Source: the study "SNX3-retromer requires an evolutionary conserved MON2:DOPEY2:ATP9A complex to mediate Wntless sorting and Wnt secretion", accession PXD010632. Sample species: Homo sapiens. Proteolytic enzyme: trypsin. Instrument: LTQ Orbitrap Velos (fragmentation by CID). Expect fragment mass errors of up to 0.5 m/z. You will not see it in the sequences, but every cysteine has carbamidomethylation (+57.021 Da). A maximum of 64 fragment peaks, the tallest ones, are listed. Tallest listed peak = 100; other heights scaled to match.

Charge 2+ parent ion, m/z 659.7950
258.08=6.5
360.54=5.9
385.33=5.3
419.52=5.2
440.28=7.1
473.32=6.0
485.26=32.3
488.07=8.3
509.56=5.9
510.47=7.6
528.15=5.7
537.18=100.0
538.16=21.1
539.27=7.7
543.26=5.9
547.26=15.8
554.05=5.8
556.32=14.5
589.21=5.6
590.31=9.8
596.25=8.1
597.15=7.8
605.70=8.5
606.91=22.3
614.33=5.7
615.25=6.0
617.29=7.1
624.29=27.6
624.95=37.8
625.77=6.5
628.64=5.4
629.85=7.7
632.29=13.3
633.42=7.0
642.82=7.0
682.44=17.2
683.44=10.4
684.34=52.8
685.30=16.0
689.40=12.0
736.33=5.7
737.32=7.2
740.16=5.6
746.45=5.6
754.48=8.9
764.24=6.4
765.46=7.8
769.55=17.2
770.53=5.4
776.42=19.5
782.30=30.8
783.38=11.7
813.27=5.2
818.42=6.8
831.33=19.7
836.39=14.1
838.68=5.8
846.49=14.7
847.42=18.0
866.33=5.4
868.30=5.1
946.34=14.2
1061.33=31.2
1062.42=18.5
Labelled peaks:
258.08: b2
440.28: y4
488.07: b4
537.18: y5
538.16: y5 iso1
617.29: b5-H2O
624.29: y10²⁺
684.34: y6
685.30: y6 iso1
764.24: b6-H2O
782.30: b6
783.38: b6 iso1
813.27: y7-H2O
831.33: y7
946.34: y8
1061.33: y9
1062.42: y9 iso1
Best match: AWDDFFPGSDR[Label:13C(6)]
Certainty: 99%
Formula: C54[13C]6H77N15O19
Monoisotopic mass: 1317.5721 Da
Error: +2.5 ppm
Bond coverage: 7 of 10
Protein match: PRA1 family protein 3 (ARL6IP5, O75915)
Order not fixed by the main ion series: G8-R11